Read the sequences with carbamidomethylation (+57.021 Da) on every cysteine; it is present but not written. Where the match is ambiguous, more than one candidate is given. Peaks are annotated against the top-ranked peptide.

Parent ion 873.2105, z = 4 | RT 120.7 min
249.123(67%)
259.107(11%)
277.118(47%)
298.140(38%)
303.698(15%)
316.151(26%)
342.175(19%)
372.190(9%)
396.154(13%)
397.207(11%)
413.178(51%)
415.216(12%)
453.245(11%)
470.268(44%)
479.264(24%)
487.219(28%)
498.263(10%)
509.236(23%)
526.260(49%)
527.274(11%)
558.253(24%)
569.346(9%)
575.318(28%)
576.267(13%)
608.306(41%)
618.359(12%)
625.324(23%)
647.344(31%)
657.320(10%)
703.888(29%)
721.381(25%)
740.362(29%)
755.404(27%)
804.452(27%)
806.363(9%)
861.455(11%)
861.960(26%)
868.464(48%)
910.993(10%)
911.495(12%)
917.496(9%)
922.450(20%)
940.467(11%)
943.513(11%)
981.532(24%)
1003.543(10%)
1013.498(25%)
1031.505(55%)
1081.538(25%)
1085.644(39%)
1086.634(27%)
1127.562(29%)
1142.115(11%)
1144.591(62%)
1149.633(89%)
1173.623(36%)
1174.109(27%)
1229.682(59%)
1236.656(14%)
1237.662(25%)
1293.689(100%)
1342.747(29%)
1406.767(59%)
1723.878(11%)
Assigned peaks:
| m/z | ion |
|---|---|
| 479.264 | y(4) |
| 608.306 | y(5) +E |
| 721.381 | y(6) +L |
| 868.464 | y(7) +F |
| 981.532 | y(8) +L |
| 1149.633 | y(10) +PA |
| 575.318 | y(10)^2 |
| 1236.656 | y(11) +S |
| 1293.689 | y(12) +G |
| 647.344 | y(12)^2 |
| 1406.767 | y(13) +I |
| 703.888 | y(13)^2 |
| 861.455 | y(16)^2 +DTV |
| 910.993 | y(17)^2 +V |
| 1173.623 | y(22)^2 |
| 277.118 | b(2) +EF |
| 576.267 | b(5) +IDA |
| 1031.505 | b(9) |
| 1144.591 | b(10) +I |
| 1229.682 | y(12)-CH4SO |
| 259.107 | b(2)-H2O |
| 372.190 | b(3)-H2O |
| 487.219 | b(4)-H2O |
| 558.253 | b(5)-H2O |
| 657.320 | b(6)-H2O |
| 1013.498 | b(9)-H2O |
| 1127.562 | b(10)-NH3 |
| 249.123 | a(2) |
| 298.140 | VDT-H2O internal |
| 316.151 | VDT internal |
| 342.175 | NNI internal |
| 413.178 | PSNN internal |
| 415.216 | VDTV internal |
| 470.268 | KNNI internal |
| 526.260 | PSNNL internal |
| 911.495 | y(17)^2 M+1 |
Peptide call: EFIDAVKNNIPSNNLVDTVIGSPALFLEGM[Oxidation]KK
Estimated confidence: 90%
Runners-up: none close
Chemical formula: C156H253N39O49S
Theoretical neutral mass: 3488.8225 Da
Precursor mass error: -2.8 ppm
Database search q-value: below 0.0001
Source protein: Triosephosphate isomerase (tpiA, P72484)
Protein's organism: Streptococcus mutans
Observed mass: 3488.813 Da
Order not shown by the fragments: E1-F2, I3-A5, V6-N9, P11-L15, D17-V19, P23-A24, G29-K32

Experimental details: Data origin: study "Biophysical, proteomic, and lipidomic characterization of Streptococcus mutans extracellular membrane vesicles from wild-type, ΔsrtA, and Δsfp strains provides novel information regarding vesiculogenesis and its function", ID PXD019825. The sample analysed here came from Streptococcus mutans serotype C. Conditions of this sample: material: cytoplasmic membrane; medium: Terleckyj defined medium; genotype: srtA deletion. Protein digestion was performed with trypsin. Instrument: Q Exactive HF.